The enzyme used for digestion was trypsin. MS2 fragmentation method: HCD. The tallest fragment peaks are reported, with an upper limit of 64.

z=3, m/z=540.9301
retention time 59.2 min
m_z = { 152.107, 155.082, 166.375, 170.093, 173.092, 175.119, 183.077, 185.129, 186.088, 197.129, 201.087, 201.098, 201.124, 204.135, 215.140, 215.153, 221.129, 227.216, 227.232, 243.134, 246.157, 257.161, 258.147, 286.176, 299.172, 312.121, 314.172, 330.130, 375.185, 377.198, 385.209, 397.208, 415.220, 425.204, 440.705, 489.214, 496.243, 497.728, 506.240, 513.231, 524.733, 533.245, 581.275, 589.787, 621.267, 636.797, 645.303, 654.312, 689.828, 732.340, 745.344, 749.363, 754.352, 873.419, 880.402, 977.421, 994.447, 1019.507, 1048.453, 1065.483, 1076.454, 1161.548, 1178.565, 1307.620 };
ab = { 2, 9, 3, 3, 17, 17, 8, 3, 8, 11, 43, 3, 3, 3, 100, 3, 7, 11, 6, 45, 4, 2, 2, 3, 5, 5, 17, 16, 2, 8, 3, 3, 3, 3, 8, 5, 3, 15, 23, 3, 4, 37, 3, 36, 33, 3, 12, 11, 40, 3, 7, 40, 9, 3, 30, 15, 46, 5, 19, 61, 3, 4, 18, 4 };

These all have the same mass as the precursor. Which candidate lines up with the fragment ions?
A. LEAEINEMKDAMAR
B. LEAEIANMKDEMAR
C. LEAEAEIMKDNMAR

B, peptide LEAEIANMKDEMAR. Compare the matched b and y ions: 13 for A, 21 for B and 11 for C.

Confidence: 0.99
What each peak is: internal EA-CO 173.092; y1 175.119; internal EA-H2O 183.077; internal IA 185.129; internal AN 186.088; internal EA 201.087; a2 215.140; b2 243.134; y2 246.157; a3 286.176; internal IAN 299.172; internal EAE-H2O 312.121; b3 314.172; internal EAE 330.130; y6++ 375.185; y3 377.198; internal AEIA 385.209; b4-H2O 425.204; y7++ 440.705; y4-NH3 489.214; y8++ 497.728; y4 506.240; y9-NH3++ 524.733; y9++ 533.245; y10-NH3++ 581.275; y10++ 589.787; y5 621.267; y11-H2O++ 645.303; y11++ 654.312; y12++ 689.828; y6-NH3 732.340; y13-H2O++ 745.344; y6 749.363; y13++ 754.352; y7 880.402; y8-NH3 977.421; y8 994.447; y9-NH3 1048.453; y9 1065.483; y10-NH3 1161.548; y10 1178.565; y11 1307.620